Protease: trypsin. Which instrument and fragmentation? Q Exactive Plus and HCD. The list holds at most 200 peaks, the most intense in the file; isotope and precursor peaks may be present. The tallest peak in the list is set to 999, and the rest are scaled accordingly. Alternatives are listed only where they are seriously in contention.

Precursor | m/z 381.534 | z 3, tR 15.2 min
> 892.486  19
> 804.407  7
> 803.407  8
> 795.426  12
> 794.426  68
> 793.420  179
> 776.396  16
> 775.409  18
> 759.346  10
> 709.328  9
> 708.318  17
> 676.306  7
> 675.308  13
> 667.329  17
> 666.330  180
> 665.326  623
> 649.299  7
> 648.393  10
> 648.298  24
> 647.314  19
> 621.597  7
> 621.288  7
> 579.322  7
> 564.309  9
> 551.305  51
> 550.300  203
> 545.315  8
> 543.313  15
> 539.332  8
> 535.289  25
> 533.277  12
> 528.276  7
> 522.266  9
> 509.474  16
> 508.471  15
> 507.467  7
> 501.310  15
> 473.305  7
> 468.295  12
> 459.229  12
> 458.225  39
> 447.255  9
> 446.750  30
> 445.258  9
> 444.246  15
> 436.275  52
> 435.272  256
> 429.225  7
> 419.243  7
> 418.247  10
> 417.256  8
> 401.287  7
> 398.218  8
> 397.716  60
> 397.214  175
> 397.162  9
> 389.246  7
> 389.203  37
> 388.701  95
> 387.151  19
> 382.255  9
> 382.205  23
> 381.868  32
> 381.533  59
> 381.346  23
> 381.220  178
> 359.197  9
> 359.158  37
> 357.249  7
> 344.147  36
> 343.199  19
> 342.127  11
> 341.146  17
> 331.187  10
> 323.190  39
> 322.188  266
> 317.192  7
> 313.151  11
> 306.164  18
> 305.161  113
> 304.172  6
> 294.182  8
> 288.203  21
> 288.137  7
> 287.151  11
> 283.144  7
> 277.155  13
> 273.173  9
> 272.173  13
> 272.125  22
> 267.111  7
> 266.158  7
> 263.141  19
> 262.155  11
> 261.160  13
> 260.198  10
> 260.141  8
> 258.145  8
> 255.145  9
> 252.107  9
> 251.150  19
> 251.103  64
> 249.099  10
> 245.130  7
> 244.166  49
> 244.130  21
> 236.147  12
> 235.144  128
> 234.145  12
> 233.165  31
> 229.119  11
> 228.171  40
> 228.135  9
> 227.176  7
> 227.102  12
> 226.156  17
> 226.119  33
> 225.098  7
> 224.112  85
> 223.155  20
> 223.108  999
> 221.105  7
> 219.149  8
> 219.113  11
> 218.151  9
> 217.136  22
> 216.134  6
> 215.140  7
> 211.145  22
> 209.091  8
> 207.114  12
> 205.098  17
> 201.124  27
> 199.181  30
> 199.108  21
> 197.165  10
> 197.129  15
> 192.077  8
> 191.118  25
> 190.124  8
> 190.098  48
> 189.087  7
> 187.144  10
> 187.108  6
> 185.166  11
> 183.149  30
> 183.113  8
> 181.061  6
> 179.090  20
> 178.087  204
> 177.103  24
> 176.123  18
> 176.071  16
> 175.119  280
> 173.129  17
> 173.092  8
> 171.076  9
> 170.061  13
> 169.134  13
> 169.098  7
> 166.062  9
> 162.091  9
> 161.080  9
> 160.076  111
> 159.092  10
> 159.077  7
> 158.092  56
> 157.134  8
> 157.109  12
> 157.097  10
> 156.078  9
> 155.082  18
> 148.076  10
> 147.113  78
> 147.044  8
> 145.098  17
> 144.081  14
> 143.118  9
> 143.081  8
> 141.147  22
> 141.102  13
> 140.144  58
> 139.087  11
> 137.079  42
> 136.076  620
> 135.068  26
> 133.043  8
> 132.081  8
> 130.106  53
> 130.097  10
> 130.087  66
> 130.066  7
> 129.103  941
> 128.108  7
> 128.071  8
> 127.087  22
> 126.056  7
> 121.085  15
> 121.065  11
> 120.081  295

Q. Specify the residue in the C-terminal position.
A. The residue is arginine (R).

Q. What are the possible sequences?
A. SYVKDDIFR
Conf.: confident, 99%
Other possibilities: none in contention

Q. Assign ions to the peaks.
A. 175.119 y1, 322.188 y2, 435.272 y3, 550.300 y4, 665.326 y5, 793.420 y6, 397.214 y6 2+, 892.486 y7, 446.750 y7 2+, 528.276 y8 2+, 251.103 b2, 708.318 b6, 157.109 y1-H2O, 158.092 y1-NH3, 305.161 y2-NH3, 418.247 y3-NH3, 533.277 y4-NH3, 647.314 y5-H2O, 648.298 y5-NH3, 775.409 y6-H2O, 776.396 y6-NH3, 388.701 y6-NH3 2+, 223.108 a2, 381.533 parent 3+, 201.124 internal DI-CO, 216.134 internal KD-CO, 228.171 internal VK, 229.119 internal DI, 233.165 internal IF-CO, 235.144 internal YV-CO, 244.130 internal KD, 261.160 internal IF, 263.141 internal YV, 343.199 internal VKD, 344.147 internal DDI, 359.158 internal KDD, 458.225 internal VKDD, 120.081 immonium F, 136.076 immonium Y, 121.085 immonium F isotope, 137.079 immonium Y isotope, 176.123 y1 isotope, 224.112 a2 isotope, 236.147 internal YV-CO isotope, 252.107 b2 isotope, 306.164 y2-NH3 isotope, 323.190 y2 isotope, 381.868 parent 3+ isotope, 382.205 parent 3+ 2nd isotope, 389.203 y6-NH3 2+ isotope, 397.716 y6 2+ isotope, 398.218 y6 2+ 2nd isotope, 436.275 y3 isotope, 447.255 y7 2+ isotope, 459.229 internal VKDD isotope, 551.305 y4 isotope, 649.299 y5-NH3 isotope, 666.330 y5 isotope, 667.329 y5 2nd isotope, 709.328 b6 isotope, 794.426 y6 isotope, 795.426 y6 2nd isotope

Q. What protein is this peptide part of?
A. Sequestosome-1 (SQSTM1, Q13501), residues 88 to 96.

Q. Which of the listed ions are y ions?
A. y1, y2, y3, y4, y5, y6, y7 and y8.

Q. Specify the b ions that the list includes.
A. b2 and b6.

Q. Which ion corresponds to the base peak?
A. What appears at m/z 223.108 is a2, namely the first 2 residues (SY), charge 1+, minus CO.